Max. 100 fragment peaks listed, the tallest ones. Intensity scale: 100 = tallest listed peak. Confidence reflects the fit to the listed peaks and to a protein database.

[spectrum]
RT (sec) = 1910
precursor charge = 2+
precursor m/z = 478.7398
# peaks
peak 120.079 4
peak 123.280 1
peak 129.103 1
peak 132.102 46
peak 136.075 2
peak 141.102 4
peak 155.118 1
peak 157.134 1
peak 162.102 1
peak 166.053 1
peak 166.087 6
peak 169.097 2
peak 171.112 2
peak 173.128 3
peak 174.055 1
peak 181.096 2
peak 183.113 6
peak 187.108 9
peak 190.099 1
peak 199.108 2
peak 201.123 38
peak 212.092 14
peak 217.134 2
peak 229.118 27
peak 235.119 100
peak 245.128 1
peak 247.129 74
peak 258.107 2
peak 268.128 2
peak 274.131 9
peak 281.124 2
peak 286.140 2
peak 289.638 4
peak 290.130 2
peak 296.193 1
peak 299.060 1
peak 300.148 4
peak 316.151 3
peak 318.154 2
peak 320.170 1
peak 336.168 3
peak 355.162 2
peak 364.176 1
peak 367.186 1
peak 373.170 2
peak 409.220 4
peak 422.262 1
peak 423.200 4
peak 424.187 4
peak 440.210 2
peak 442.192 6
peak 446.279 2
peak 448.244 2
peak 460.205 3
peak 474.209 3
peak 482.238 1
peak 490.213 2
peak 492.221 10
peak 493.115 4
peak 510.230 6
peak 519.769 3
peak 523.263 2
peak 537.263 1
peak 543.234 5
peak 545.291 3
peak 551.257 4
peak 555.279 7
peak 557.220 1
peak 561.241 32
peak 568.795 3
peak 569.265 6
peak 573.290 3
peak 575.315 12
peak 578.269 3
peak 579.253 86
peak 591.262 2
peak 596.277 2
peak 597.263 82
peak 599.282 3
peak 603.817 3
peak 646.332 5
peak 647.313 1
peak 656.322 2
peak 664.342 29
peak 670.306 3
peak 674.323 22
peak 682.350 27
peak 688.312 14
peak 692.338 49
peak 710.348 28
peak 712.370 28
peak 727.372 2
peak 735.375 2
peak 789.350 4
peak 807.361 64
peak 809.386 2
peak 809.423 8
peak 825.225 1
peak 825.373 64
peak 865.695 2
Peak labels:
| m/z | ion |
|---|---|
| 132.10 | y1 |
| 247.13 | y2 |
| 235.12 | b2 |
| 336.17 | b3 |
| 423.20 | b4 |
| 510.23 | b5 |
| 597.26 | b6 |
| 710.35 | b7 |
| 825.37 | b8 |
| 229.12 | y2-H2O |
| 318.15 | b3-H2O |
| 492.22 | b5-H2O |
| 579.25 | b6-H2O |
| 290.13 | b6-H2O++ |
| 692.34 | b7-H2O |
| 807.36 | b8-H2O |
| 482.24 | a5 |
| 569.27 | a6 |
| 682.35 | a7 |
| 171.11 | internal PT-CO |
| 173.13 | internal SI-CO |
| 181.10 | internal PT-H2O |
| 183.11 | internal SI-H2O |
| 199.11 | internal PT |
| 201.12 | internal SI |
| 268.13 | internal PTS-H2O |
| 286.14 | internal PTS |
| 316.15 | internal SID |
| 373.17 | internal PTSS |
| 460.21 | internal PTSSS |
| 573.29 | internal PTSSSI |
Best hit: HPTSSSIDL
Confidence in the match: firm, 99%
Modified residues: none
Calculated mass: 955.4611 Da
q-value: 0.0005
Measured neutral mass: 955.465 Da

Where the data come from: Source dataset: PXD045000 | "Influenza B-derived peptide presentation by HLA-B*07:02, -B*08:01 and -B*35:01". The sample was prepared from Homo sapiens. Conditions of this sample: strain: C1R.B*35:01; material: B-lymphoblastoid cells; genotype: transfected with HLA-B*35:01; treatment: uninfected; extract: HLA class I peptides immunopurified with W6/32 antibody; fraction: pool 4. Protease treatment was omitted before the peptides were measured. The mass spectrometer was Q Exactive.